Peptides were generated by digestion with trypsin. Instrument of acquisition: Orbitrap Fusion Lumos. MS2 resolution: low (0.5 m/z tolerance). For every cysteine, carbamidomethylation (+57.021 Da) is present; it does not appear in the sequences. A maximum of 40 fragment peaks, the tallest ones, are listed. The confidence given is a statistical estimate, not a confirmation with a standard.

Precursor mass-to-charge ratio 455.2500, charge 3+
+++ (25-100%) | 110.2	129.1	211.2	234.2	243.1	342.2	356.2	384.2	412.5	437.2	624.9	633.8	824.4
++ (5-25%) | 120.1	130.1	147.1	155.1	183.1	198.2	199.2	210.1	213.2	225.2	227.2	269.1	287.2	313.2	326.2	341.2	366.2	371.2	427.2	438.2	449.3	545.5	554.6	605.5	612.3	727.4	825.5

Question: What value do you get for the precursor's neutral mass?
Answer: Neutral mass: 1362.728 Da; formula: (m/z − 1.00728) × 3.

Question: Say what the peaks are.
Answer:
147.1 → y1 +K
234.2 → y2 +S
371.2 → y3 +H
612.3 → y5 +QL
727.4 → y6 +D
824.4 → y7 +P
412.5 → y7++
605.5 → y11++
633.8 → y12++ +G
155.1 → b2 +PG
313.2 → b4 +TG
129.1 → y1-H2O
624.9 → y12-H2O++
384.2 → a5
243.1 → y6+++ or y4++
449.3 → prec-H2O+++
110.2 → imm. H
825.5 → y7 iso1

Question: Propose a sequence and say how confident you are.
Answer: PGTGVKPDQLHSK
Conf.: very strong

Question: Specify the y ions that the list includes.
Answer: y1, y2, y3, y5, y6, y7, y11 and y12.